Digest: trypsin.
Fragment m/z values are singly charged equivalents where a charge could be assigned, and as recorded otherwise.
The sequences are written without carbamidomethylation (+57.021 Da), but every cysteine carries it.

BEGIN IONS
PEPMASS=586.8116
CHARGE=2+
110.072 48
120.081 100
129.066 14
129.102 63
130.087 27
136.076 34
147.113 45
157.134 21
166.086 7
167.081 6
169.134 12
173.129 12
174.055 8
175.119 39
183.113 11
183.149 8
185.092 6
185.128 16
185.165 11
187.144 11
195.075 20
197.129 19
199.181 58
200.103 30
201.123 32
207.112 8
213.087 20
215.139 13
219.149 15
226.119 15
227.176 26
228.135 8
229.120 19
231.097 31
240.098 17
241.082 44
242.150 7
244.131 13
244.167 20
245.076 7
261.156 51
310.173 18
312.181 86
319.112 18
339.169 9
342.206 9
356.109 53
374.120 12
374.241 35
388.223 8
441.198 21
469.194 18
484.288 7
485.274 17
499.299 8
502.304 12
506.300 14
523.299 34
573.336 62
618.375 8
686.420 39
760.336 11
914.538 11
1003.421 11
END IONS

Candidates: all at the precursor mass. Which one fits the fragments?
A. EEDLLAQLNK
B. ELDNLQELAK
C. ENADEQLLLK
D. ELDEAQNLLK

(A)
Ion matches (b and y): 8 for A, 1 for B, 1 for C and 2 for D.

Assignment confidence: 99%
Fragment ions: 129.102 [y1-H2O], 130.087 [y1-NH3], 147.113 [y1], 231.097 [a2], 241.082 [b2-H2O], 244.131 [y2-NH3], 261.156 [y2], 356.109 [b3-H2O], 374.120 [b3], 374.241 [y3], 469.194 [b4-H2O], 484.288 [y4-H2O], 485.274 [y4-NH3], 502.304 [y4], 573.336 [y5], 686.420 [y6], 914.538 [y8]